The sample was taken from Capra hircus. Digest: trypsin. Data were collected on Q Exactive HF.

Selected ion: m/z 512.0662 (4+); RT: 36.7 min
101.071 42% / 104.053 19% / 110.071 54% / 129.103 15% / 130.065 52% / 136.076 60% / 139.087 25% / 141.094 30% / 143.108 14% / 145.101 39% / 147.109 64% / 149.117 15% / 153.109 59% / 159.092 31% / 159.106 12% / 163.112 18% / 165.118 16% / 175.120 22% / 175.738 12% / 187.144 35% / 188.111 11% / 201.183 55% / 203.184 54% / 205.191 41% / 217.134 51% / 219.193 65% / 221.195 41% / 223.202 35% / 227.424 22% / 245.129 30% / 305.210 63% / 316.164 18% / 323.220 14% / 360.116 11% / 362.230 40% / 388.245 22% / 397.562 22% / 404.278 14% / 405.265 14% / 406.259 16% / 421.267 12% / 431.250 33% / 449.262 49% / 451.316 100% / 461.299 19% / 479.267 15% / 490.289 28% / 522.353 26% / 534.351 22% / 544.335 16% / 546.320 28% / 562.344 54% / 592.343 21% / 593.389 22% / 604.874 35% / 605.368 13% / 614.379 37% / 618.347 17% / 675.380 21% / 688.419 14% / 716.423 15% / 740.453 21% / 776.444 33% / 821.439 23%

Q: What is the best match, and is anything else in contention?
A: [+304.2054]-GSLVDK[+304.2054]PFAAK[+304.2054] [confident, 99%]

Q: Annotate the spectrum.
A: intact tag (305.210) | int PFA (316.164) | b1 (362.230) | a2 (421.267) | b2-H2O (431.250) | b2 (449.262) | y1 (451.316) | y2 (522.353) | a3 (534.351) | b3-H2O (544.335) | b3 (562.344) | y3 (593.389) | b6++ (604.874) | y4 (740.453) | b5 (776.444)

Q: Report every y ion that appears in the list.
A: y1, y2, y3 and y4.

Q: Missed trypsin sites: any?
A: Missed cleavages: none.